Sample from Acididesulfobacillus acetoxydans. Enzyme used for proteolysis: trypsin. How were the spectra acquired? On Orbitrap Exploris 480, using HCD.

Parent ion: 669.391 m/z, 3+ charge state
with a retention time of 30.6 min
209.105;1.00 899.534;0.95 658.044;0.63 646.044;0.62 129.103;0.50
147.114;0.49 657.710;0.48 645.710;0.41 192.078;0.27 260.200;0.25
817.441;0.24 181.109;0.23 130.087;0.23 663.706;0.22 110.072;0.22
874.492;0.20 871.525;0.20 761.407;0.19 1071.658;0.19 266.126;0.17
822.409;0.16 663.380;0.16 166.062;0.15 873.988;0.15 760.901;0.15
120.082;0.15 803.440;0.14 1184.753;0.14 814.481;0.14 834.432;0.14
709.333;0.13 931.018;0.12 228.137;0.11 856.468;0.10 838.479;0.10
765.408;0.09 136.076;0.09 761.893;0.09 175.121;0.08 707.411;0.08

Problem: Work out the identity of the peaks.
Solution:
imm. H: 110.072
y(1)-H2O+: 129.103
y(1)-NH3+: 130.087
y(1)+: 147.114
a(2)+: 181.109
b(2)+: 209.105
internal-LN: 228.137
y(2)+: 260.200
b(3)+: 266.126
y(17)+++: 645.710
y(17)+++ isotope: 646.044
precursor-H2O+++: 663.380
precursor-NH3+++: 663.706
b(7)+: 709.333
b(14)++: 760.901
b(14)++ isotope: 761.407
y(14)++: 814.481
b(15)++: 817.441
b(8)+: 822.409
b(16)++: 873.988
b(16)++ isotope: 874.492
y(16)++: 899.534
y(9)+: 1071.658
y(10)+: 1184.753

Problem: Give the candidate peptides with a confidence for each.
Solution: AHGLNSEILSIDRNILLK
P(correct): 0.99